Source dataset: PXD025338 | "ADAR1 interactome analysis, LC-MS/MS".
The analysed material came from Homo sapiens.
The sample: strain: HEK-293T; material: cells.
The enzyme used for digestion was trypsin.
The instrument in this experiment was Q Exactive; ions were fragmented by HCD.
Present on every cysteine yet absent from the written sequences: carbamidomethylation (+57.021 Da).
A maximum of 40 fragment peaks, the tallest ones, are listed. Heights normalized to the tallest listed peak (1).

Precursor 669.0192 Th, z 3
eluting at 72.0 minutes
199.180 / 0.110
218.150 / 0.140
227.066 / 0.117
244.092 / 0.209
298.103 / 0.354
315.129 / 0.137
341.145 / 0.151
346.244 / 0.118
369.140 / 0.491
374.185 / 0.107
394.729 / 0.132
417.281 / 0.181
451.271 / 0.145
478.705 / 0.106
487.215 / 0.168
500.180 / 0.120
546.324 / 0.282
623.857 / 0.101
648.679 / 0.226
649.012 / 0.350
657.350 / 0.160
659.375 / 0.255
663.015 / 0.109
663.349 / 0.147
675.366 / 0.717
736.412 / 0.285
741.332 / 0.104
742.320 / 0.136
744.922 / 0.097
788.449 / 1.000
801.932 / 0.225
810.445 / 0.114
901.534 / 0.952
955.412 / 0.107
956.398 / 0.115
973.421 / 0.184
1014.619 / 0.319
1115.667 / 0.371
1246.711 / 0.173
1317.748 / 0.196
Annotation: 788.45 y7; 901.53 y8; 675.37 y6; 369.14 b4-NH3; 1115.67 y10; 298.10 b3-NH3; 1014.62 y9; 736.41 y13-NH3^2; 546.32 y5; 659.38 y12^2; 801.93 y14-NH3^2; 244.09 b2; 1317.75 y12; 973.42 b9-H2O; 417.28 y4; 1246.71 y11; 487.22 b9-H2O^2; 657.35 y6-H2O; 663.35 precursor-NH3^3; 451.27 y8^2; 218.15 y2; 315.13 b3; 742.32 b7-NH3; 394.73 y7^2; 500.18 b5-NH3; 346.24 y3; 227.07 b2-NH3; 810.45 y14^2; 663.02 precursor-H2O^3; 374.19 internal AMK(carb); 741.33 b7-H2O; 623.86 y11^2; 744.92 y13^2
Candidate sequences:
1. QDAAMK(carb)AMTILLEEAKAK (0.90)
Molecular formula: C85H149N23O28S2
Bonds covered: 15 of 17
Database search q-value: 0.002
Taxon: Homo sapiens